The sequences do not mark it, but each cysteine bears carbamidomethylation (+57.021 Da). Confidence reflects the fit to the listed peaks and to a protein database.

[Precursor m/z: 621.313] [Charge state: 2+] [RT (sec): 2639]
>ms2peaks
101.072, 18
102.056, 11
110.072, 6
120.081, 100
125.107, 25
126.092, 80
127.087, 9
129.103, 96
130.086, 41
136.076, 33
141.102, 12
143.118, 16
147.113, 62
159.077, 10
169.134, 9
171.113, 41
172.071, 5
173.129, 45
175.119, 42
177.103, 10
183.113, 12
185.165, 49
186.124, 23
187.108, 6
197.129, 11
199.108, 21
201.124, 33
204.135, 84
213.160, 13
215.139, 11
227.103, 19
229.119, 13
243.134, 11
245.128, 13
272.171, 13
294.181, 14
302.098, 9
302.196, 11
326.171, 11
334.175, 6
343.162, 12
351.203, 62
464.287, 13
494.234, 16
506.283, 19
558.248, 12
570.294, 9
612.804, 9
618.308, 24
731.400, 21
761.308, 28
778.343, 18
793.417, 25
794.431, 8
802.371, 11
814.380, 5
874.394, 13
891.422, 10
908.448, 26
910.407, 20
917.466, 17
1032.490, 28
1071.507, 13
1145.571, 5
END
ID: [+42.0106]-KYDGTGNIFGK 0.90
Mods: acetylation on the N-terminus
Chemical formula: C56H84N14O18
Explained intensity: 50%
Source protein: Uncharacterized protein (PTTT1_LOCUS38494, A0A8J9X6N9)
Position in protein: 109-119
Species: Phaeodactylum tricornutum
Labelled peaks:
120.081	Imm-F
129.103	y1-H2O
130.086	y1-NH3
136.076	Imm-Y
143.118	a1
147.113	y1
159.077	int. GT
171.113	b1
172.071	int. GN
186.124	y2-H2O
187.108	y2-NH3
204.135	y2
334.175	b2
351.203	y3
464.287	y4
612.804	p-NH3^2
761.308	b7-NH3
778.343	b7
793.417	y8
874.394	b8-NH3
891.422	b8
908.448	y9
1071.507	y10

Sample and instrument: Origin (species): Phaeodactylum tricornutum. The sample: strain: Pt1 CCMP2561; material: cells; time: 7 days. Digestion was done with trypsin. Peptides were fragmented with HCD and the spectra were recorded on Q Exactive HF.